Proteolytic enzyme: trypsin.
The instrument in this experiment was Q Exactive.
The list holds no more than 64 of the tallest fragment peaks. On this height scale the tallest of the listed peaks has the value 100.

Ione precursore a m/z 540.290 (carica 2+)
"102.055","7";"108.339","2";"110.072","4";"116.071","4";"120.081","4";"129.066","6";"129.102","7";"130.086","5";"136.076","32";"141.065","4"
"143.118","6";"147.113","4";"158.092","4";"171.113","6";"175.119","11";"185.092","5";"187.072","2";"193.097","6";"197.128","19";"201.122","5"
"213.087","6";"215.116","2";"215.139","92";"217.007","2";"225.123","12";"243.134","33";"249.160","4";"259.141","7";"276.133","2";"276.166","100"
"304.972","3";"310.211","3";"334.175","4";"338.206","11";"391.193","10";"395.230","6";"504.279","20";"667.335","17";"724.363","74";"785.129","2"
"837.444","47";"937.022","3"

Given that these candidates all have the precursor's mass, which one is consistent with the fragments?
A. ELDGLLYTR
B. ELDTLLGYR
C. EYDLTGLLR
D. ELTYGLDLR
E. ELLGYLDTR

E fits best.

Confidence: high, 99%
Peak identities: 175.119: y1, 276.166: y2, 391.193: y3, 504.279: y4, 667.335: y5, 334.175: y5^2, 724.363: y6, 837.444: y7, 243.134: b2, 158.092: y1-NH3, 259.141: y2-NH3, 225.123: b2-H2O, 338.206: b3-H2O, 395.230: b4-H2O, 102.055: a1, 215.139: a2, 143.118: int LG-CO, 171.113: int LG, 136.076: Y immonium